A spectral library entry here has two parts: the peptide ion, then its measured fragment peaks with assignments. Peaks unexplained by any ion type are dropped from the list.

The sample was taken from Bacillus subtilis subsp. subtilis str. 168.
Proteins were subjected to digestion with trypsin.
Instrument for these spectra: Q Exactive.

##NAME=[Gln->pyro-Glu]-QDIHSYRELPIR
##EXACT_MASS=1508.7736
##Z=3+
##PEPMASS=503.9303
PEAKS
110.072|69 imm. H
112.087|4 imm. R-17
136.076|5 imm. Y
158.092|7 y1-17
175.119|43 y1
193.132|3 y3^2
223.156|5 internal IH-28
225.099|3 internal HS
227.066|3 b2
251.150|3 internal IH
288.204|5 y2
368.229|5 y3-17
385.257|26 y3
392.244|3 y6^2
433.203|4 b7-18^2
449.214|16 a4
477.209|13 b4
498.341|7 y4
506.728|4 b8^2
536.249|3 a5
564.242|3 b5
627.383|7 y5
946.550|14 y7
1033.580|100 y8
1097.540|3 a9
1125.536|7 b9
1153.621|5 y9-17
1170.639|77 y9
1283.727|6 y10
END
ID confidence: high

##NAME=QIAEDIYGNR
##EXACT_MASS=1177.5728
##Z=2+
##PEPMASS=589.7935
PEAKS
101.072|6 a1
102.055|6 imm. E
173.092|7 internal AE-28
175.120|12 y1
201.088|12 internal AE
214.155|65 a2
224.139|20 b2-18
242.150|10 b2
316.115|9 internal AED
346.185|22 y3
509.247|46 y4
622.332|24 y5
737.359|27 y6
866.400|13 y7
937.440|100 y8
END
ID confidence: high